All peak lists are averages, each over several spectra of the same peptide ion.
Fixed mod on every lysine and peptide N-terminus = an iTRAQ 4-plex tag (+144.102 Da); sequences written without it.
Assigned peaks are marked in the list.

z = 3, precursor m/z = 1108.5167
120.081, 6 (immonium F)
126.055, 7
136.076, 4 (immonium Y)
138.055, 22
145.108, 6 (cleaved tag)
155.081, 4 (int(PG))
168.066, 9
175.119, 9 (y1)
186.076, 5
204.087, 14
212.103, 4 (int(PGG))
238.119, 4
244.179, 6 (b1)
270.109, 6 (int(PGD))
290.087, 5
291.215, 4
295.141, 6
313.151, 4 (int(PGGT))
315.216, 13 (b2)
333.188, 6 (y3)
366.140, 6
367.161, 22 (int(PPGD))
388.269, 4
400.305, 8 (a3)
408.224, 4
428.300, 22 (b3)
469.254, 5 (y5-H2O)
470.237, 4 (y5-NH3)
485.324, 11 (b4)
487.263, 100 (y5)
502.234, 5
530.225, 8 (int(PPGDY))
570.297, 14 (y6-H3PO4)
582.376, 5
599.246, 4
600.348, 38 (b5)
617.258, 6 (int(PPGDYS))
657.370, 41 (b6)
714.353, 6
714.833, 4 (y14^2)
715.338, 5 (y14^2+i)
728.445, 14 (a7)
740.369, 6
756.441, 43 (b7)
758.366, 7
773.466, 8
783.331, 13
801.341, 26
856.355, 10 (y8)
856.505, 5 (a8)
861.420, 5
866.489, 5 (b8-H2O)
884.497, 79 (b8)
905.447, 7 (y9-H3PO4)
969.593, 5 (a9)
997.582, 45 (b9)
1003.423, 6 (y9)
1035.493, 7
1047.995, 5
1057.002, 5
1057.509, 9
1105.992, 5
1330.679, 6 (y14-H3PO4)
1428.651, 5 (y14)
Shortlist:
#1 VALGDGVQLPPGDYSTT(ph)PGGTLFSTT(ph)PGGTR [possible, 50%]
#2 VALGDGVQLPPGDYS(ph)TTPGGTLFSTT(ph)PGGTR [unlikely, 25%]
#3 VALGDGVQLPPGDY(ph)STTPGGTLFSTT(ph)PGGTR [unlikely, 10%]
#4 VALGDGVQLPPGDYST(ph)TPGGTLFSTT(ph)PGGTR [unlikely, 10%]
The peaks do not settle the modification site.
Protein match: Eukaryotic translation initiation factor 4E-binding protein 1 (Eif4ebp1, Q60876)
Position in protein: 20-50

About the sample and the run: The analysed material came from Mus musculus. Acquired with HCD fragmentation.